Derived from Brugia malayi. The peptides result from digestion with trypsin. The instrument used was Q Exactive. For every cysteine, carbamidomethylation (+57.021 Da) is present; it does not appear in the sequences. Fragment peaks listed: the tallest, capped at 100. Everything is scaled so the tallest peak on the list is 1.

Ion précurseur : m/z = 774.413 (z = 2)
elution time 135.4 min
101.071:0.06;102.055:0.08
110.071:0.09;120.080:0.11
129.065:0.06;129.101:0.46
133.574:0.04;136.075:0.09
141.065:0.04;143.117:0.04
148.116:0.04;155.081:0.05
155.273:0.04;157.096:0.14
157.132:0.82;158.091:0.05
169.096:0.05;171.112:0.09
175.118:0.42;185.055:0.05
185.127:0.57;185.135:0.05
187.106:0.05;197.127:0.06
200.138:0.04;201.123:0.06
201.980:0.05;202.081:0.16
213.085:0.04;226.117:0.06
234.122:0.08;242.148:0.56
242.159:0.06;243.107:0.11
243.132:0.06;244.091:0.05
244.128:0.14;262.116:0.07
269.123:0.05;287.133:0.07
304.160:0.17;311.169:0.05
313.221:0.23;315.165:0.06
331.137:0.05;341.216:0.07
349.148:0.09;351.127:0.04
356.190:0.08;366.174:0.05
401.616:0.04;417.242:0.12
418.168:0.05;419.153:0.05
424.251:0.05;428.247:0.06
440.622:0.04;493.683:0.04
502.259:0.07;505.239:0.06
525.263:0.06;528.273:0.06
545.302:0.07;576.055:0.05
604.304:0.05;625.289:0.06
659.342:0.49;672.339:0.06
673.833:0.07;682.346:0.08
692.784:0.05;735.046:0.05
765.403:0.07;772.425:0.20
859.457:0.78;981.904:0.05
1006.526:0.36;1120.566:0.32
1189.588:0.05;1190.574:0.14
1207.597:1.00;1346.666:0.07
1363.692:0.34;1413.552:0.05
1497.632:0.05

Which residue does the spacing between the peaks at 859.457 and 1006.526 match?
A residue mass of 147.068, that of phenylalanine (F), matches the observed gap of 147.069.

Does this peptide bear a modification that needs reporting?
No modification to report.

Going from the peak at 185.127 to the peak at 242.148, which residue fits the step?
A residue mass of 57.021, that of glycine (G), matches the observed gap of 57.021.

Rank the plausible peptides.
AIGVSNFSINQIER
How sure: 99%
Close rivals: none

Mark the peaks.
m/z 101.071: imm(Q)
m/z 102.055: imm(E)
m/z 120.080: imm(F)
m/z 129.101: int. GV-CO
m/z 143.117: int. IG-CO
m/z 157.096: int. GV
m/z 157.132: a2+
m/z 158.091: y1-NH3+
m/z 169.096: int. VS-H2O
m/z 171.112: int. IG
m/z 175.118: y1+
m/z 185.127: b2+
m/z 187.106: int. VS
m/z 201.123: int. SI
m/z 202.081: int. SN
m/z 226.117: int. GVS-H2O
m/z 234.122: int. NF-CO
m/z 242.148: b3+
m/z 243.107: int. NQ
m/z 243.132: int. IE
m/z 244.128: int. GVS
m/z 262.116: int. NF
m/z 287.133: y2-NH3+
m/z 304.160: y2+
m/z 313.221: a4+
m/z 315.165: int. SIN
m/z 331.137: int. SNF-H2O
m/z 341.216: b4+
m/z 349.148: int. SNF
m/z 356.190: int. INQ
m/z 417.242: y3+
m/z 428.247: b5+
m/z 525.263: b6-NH3+
m/z 528.273: y4-NH3+
m/z 545.302: y4+
m/z 604.304: y10++
m/z 659.342: y5+
m/z 673.833: y12-NH3++
m/z 682.346: y12++
m/z 765.403: precursor-H2O++
m/z 772.425: y6+
m/z 859.457: y7+
m/z 1006.526: y8+
m/z 1120.566: y9+
m/z 1189.588: y10-H2O+
m/z 1190.574: y10-NH3+
m/z 1207.597: y10+
m/z 1346.666: y12-NH3+
m/z 1363.692: y12+

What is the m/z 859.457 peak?
The m/z 859.457 peak is y7+, meaning the last 7 residues (SINQIER), charge 1+.